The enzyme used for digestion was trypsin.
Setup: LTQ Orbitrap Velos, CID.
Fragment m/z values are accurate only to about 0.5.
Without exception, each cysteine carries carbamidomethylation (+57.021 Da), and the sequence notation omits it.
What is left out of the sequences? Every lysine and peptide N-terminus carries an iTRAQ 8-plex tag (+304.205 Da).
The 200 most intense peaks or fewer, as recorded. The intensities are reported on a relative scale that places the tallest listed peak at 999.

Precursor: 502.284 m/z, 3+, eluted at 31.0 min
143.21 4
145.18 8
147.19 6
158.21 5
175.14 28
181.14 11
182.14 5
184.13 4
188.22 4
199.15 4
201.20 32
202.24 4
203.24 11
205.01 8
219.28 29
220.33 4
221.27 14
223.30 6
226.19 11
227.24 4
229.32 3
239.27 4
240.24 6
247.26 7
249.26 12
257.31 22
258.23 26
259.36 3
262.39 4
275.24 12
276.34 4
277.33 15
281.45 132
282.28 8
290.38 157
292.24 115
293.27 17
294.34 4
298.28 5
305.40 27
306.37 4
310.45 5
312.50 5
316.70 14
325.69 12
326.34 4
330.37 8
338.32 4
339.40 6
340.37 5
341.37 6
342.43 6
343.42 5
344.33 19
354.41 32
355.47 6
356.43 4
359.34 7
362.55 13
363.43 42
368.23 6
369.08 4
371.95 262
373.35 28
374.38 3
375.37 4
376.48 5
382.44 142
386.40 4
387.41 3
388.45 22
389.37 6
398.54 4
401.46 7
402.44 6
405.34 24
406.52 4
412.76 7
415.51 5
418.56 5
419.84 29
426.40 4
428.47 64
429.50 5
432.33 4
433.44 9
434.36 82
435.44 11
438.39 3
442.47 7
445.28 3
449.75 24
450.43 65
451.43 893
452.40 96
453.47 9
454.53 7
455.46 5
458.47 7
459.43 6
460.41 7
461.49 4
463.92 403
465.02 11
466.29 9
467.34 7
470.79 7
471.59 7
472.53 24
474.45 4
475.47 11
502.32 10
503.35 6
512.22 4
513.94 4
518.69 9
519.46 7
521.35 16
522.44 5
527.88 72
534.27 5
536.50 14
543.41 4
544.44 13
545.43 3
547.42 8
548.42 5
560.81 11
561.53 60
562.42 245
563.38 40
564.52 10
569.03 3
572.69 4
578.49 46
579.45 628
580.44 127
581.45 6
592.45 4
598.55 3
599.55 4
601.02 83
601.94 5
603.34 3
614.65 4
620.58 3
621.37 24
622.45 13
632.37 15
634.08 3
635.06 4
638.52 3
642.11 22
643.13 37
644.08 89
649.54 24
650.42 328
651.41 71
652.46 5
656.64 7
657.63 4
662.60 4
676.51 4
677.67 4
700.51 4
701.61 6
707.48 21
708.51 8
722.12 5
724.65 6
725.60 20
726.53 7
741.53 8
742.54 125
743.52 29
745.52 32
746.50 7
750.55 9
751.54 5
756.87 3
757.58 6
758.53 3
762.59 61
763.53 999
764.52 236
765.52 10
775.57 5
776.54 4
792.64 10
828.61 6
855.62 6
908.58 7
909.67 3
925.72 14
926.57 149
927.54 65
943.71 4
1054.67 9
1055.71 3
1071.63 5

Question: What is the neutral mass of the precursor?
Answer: By the relation M = (m/z − 1.00728) × 3, M is 1503.830 Da.

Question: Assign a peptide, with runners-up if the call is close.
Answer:
#1 ESELYQK, firm

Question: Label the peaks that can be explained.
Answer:
y2^2: 290.38
y3^2: 371.95
b4-H2O^2: 373.35
b4^2: 382.44
y4^2: 428.47
b1: 434.36
b1 M+1: 435.44
y1: 451.43
y1 M+1: 452.40
b5^2: 463.92
y2-H2O: 561.53
y2-NH3: 562.42
y2-NH3 M+1: 563.38
y2: 579.45
y2 M+1: 580.44
b3: 650.42
b3 M+1: 651.41
y3: 742.54
y3 M+1: 743.52
b4-H2O: 745.52
b4-H2O M+1: 746.50
b4: 763.53
b4 M+1: 764.52
b5: 926.57
b5 M+1: 927.54